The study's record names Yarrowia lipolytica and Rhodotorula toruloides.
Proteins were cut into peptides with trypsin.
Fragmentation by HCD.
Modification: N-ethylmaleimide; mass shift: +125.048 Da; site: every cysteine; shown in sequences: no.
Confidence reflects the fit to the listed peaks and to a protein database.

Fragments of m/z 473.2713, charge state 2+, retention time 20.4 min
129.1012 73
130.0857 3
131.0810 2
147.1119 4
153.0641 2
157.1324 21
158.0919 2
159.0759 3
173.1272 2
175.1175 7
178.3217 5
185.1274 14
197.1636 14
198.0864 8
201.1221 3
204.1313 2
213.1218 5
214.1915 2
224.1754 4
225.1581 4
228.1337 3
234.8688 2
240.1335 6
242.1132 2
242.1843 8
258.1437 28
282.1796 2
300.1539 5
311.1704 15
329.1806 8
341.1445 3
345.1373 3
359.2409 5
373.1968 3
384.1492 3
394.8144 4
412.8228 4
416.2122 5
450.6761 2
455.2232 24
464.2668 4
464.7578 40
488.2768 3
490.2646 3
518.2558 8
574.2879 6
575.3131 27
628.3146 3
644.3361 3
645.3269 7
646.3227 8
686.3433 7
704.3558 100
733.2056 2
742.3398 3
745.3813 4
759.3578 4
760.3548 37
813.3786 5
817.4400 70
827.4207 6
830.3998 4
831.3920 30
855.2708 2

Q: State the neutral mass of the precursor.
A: By the relation M = (m/z − 1.00728) × 2, M is 944.528 Da.

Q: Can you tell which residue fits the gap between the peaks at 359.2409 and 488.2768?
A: A gap of 129.0359 fits glutamate (E), residue mass 129.0426.

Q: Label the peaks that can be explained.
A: 157.1324: internal-LA-CO | 158.0919: y1-NH3 | 175.1175: y1 | 185.1274: internal-LA | 214.1915: a2 | 224.1754: b2-H2O | 225.1581: b2-NH3 | 242.1843: b2 | 359.2409: y3 | 464.2668: prec-H2O 2+ | 464.7578: prec-NH3 2+ | 488.2768: y4 | 575.3131: y5 | 686.3433: y6-H2O | 704.3558: y6 | 817.4400: y7

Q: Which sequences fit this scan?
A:
1) KIESELAR, 0.99

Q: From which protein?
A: Uncharacterized protein (FGENESH: predicted gene_5.106, A0A0K3CDS1, Rhodotorula toruloides), residues 865 to 872; the same sequence is also encoded elsewhere (other genes: 3).

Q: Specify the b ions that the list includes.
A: b2.

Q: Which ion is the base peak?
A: The ion at m/z 704.3558 is y6, corresponding to the last 6 residues (ESELAR), charge 1+.

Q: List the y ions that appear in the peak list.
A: y1, y3, y4, y5, y6 and y7.